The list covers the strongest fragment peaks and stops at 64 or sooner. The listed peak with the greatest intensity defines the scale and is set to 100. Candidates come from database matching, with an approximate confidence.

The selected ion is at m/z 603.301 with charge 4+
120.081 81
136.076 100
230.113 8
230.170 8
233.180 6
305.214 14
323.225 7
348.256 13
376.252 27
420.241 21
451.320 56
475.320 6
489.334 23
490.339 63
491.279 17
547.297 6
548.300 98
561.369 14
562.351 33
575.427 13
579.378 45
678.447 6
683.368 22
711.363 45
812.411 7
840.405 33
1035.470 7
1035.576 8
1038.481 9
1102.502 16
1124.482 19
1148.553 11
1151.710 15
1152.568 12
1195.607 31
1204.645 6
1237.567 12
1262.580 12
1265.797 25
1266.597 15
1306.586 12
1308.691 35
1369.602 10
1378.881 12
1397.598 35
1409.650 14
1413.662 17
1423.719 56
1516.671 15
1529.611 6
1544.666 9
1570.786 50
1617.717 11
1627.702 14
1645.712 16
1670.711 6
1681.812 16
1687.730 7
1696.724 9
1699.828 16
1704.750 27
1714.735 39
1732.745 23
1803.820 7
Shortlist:
#1 [+304.2071]-DAGYEFDIC[+57.0215]FTSVQK[+304.2071] + a sodium ion in place of a proton (+21.982 Da) (site open): 90%
Observed mass: 2409.175 Da
Peaks accounted for: 120.081 (immonium F) | 136.076 (immonium Y) | 305.214 (cleaved tag) | 420.241 (b1) | 451.320 (y1) | 491.279 (b2) | 548.300 (b3) | 561.369 (y2-18) | 562.351 (y2-17) | 579.378 (y2) | 678.447 (y3) | 683.368 (a4) | 711.363 (b4) | 812.411 (a5) | 840.405 (b5) | 1124.482 (b7) | 1237.567 (b8) | 1369.602 (a9) | 1397.598 (b9) | 1423.719 (y9) | 1516.671 (a10) | 1544.666 (b10) | 1570.786 (y10) | 1617.717 (a11) | 1627.702 (b11-18) | 1645.712 (b11) | 1681.812 (y11-18) | 1699.828 (y11) | 1704.750 (a12) | 1714.735 (b12-18) | 1732.745 (b12)

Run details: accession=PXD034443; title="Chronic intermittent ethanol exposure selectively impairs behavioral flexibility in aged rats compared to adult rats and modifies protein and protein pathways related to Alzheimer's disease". In terms of species, the sample is from Rattus norvegicus. Proteolytic enzyme: trypsin. The instrument used was Q Exactive HF.